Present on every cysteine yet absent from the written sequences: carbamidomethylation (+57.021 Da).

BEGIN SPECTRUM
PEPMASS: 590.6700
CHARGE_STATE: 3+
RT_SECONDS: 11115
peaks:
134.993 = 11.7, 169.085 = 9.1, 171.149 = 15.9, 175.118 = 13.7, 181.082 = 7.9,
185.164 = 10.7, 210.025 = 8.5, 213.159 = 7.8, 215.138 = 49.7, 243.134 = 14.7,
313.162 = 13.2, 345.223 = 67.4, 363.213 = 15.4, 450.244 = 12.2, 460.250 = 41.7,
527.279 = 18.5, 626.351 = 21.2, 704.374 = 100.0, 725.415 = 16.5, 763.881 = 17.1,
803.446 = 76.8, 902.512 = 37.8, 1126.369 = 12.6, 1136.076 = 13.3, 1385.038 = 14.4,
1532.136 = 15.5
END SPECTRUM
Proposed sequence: ELPAGSTIVVVLMDGIR - 90%
Mods: none
Chemical formula: C78H136N20O24S
Monoisotopic mass: 1768.9757 Da
Bonds covered: 7 of 16
Ions assigned: y1 = 175.12, y3 = 345.22, y4 = 460.25, y6 = 704.37, y7 = 803.45, y8 = 902.51, b2 = 243.13, a2 = 215.14, int IV-CO = 185.16, int IV = 213.16, int PAGSTI = 527.28

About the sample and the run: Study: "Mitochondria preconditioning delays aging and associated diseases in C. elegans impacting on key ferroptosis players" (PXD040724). Material from Caenorhabditis elegans was analysed. The study asks whether mild iron depletion, through frataxin silencing or the iron chelator bipyridine, protects C. elegans against hypoxia-, age- and proteotoxicity-induced neuromuscular decline, possibly by counteracting ferroptosis. Proteomics of worm lysates was used to examine the mechanism. Experimental condition: material: whole worms; extract: tryptic digest of worm lysate. Protease for the digest: trypsin. Instrument = Q Exactive.